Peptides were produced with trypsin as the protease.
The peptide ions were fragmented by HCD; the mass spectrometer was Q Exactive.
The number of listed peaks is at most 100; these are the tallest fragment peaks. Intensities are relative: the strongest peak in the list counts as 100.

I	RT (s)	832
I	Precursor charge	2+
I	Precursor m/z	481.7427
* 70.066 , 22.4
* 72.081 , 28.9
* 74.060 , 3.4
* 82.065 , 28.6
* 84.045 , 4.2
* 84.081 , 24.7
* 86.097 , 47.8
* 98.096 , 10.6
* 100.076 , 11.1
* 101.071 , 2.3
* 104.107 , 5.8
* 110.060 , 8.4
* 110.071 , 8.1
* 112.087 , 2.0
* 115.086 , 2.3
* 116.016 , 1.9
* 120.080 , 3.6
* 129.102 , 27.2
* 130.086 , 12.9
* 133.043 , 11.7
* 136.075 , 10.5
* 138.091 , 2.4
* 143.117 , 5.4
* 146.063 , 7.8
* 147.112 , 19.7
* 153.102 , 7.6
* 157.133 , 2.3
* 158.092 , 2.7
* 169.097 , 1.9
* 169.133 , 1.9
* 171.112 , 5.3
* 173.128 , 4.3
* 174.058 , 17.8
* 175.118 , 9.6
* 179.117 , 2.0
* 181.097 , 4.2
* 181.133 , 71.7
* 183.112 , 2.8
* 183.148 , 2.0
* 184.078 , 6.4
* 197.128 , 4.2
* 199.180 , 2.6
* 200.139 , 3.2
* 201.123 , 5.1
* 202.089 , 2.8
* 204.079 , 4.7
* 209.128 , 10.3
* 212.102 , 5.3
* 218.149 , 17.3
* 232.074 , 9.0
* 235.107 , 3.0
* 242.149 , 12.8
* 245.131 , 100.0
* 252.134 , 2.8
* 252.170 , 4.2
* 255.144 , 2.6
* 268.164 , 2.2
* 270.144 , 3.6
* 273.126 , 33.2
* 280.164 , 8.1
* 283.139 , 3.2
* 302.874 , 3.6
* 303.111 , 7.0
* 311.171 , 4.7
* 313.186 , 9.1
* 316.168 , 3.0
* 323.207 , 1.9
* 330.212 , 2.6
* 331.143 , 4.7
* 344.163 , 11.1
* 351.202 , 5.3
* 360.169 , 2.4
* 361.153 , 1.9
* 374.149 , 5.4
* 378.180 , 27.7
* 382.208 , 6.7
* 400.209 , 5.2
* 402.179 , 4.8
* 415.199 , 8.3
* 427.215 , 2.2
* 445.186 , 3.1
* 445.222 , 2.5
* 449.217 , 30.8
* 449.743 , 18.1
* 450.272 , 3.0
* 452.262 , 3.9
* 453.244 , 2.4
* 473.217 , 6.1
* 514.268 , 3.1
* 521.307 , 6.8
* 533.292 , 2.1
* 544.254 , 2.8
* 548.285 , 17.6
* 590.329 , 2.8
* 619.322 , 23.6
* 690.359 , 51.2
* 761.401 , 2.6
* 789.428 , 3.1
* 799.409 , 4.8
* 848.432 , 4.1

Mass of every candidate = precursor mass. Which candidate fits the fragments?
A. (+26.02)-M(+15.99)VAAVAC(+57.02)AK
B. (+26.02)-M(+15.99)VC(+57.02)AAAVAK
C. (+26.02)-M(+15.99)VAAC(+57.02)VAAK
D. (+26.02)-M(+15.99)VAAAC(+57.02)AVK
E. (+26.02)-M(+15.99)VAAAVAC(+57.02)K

A, (+26.02)-M(+15.99)VAAVAC(+57.02)AK.

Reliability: 0.90
Fragment ions:
72.081  immonium V
84.081  immonium K-NH3
129.102  y1-H2O
130.086  y1-NH3
133.043  immonium C(cam)
143.117  int(VA-CO)
146.063  a1
147.112  y1
171.112  int(VA)
174.058  b1
200.139  y2-H2O
201.123  y2-NH3
204.079  int(AC(+57.02)-CO)
209.128  b2-CH4SO
218.149  y2
232.074  int(AC(+57.02))
242.149  int(VAA)
245.131  a2
273.126  b2
280.164  b3-CH4SO
303.111  int(AC(+57.02)A)
313.186  int(AAVA)
316.168  a3
331.143  int(VAC(+57.02))
344.163  b3
351.202  b4-CH4SO
360.169  y3-H2O
361.153  y3-NH3
378.180  y3
402.179  int(AVAC(+57.02))
415.199  b4
449.217  y4
449.743  prec-CH4SO++
450.272  b5-CH4SO
514.268  b5
521.307  b6-CH4SO
548.285  y5
619.322  y6
690.359  y7
789.428  y8